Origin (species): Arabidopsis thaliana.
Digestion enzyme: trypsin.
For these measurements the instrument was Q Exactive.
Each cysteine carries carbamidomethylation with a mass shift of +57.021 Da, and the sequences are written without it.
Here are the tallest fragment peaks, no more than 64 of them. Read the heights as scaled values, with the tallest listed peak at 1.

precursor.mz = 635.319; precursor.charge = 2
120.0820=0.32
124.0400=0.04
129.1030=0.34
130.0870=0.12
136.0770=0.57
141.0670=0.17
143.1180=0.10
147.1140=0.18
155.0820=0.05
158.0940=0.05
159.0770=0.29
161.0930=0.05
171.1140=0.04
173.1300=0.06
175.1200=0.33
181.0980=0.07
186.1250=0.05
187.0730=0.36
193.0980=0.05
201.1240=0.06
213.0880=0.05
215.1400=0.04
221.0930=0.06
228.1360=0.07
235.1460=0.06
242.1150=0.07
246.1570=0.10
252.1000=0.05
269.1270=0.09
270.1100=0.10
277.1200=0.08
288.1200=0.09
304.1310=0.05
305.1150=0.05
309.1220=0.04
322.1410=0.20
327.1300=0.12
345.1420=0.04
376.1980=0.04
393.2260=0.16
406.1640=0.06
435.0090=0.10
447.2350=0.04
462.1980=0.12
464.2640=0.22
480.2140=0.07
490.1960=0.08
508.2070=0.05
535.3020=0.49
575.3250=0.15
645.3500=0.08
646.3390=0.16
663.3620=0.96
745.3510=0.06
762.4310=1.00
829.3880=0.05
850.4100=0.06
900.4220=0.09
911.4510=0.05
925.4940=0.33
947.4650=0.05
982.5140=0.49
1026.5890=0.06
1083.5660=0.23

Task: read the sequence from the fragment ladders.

In neutral form, the 2+ precursor at m/z 635.319 has a mass of 1268.623 Da.

y series, read from the C-terminus, beginning at water plus a proton (19.018):
y1 175.1200: +156.1022 = R
y2 246.1570: +71.0370 = A
y3 393.2260: +147.0690 = F
y4 464.2640: +71.0380 = A
y5 535.3020: +71.0380 = A
y6 663.3620: +128.0600 = Q
y7 762.4310: +99.0690 = V
y8 925.4940: +163.0630 = Y
y9 982.5140: +57.0200 = G
y10 1083.5660: +101.0520 = T
The whole peptide (MH+) lies 186.06 above the last y ion, matching maybe W, or A + D, or E + G; order not shown

b ladder (N-terminus first), start = proton (1.007):
b ion 187.0730: +186.0657 = maybe W, or A + D, or E + G; order not shown
b ion 288.1200: +101.0470 = T
b ion 345.1420: +57.0220 = G
b ion 508.2070: +163.0650 = Y

Sequence with mass gaps: [186.0657 Da]TGYVQAAFAR.

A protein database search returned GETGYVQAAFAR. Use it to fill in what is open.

186.0657 = GE (calculated 186.064)
The peptide's calculated mass is 1268.615 Da.

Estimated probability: 99%
Peak annotations:
- 175.1200: y1+
- 246.1570: y2+
- 393.2260: y3+
- 464.2640: y4+
- 535.3020: y5+
- 663.3620: y6+
- 762.4310: y7+
- 925.4940: y8+
- 982.5140: y9+
- 1083.5660: y10+
- 187.0730: b2+
- 288.1200: b3+
- 345.1420: b4+
- 508.2070: b5+
- 158.0940: y1-NH3+
- 376.1980: y3-NH3+
- 447.2350: y4-NH3+
- 646.3390: y6-NH3+
- 270.1100: b3-H2O+
- 327.1300: b4-H2O+
- 490.1960: b5-H2O+
- 159.0770: a2+
- 480.2140: a5+
- 193.0980: internal GY-CO
- 221.0930: internal GY
- 228.1360: internal VQ
- 304.1310: internal TGY-H2O
- 322.1410: internal TGY
- 120.0820: Imm-F
- 136.0770: Imm-Y